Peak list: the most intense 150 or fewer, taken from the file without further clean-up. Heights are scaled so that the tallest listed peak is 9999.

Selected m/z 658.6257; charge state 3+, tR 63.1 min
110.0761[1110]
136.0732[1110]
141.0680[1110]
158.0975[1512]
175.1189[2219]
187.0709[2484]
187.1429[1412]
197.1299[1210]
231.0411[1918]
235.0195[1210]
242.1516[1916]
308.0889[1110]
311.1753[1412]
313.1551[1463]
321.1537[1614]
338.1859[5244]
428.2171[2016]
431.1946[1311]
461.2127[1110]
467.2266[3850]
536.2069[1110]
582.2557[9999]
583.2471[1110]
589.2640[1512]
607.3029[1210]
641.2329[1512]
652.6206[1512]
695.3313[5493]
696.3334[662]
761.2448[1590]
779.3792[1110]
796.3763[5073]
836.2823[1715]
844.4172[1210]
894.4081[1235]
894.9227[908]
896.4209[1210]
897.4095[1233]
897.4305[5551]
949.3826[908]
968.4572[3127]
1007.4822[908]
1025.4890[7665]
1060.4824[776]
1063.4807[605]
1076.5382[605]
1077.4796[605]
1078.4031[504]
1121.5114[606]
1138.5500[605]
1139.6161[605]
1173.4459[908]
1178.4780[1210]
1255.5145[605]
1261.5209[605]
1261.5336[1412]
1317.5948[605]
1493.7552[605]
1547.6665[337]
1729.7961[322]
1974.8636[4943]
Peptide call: GELQC[+305.0682]IGATTLDEYR
Reliability: 65%
Runners-up: GELQC[+305.0682]IGATTIDEYR, 25%
Observed mass: 1972.855 Da
Peak assignments, assuming the first:
582.26,y4
1025.49,y9
897.43,y7
695.33,y5
338.19,y2
796.38,y6
467.23,y3
968.46,y8
187.07,b2
175.12,y1
428.22,b4
242.15,int. LQ
836.28,b5
321.15,y2-NH3
652.62,prec-H2O+++
894.41,y13++
1178.48,b9
136.07,imm(Y)
949.38,b6
1007.48,y9-H2O
696.33,y5 iso1
1261.52,b10-H2O

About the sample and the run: The sample: organism: Physcomitrella patens. Peptides were produced with trypsin as the protease. Acquisition was done on TripleTOF 5600.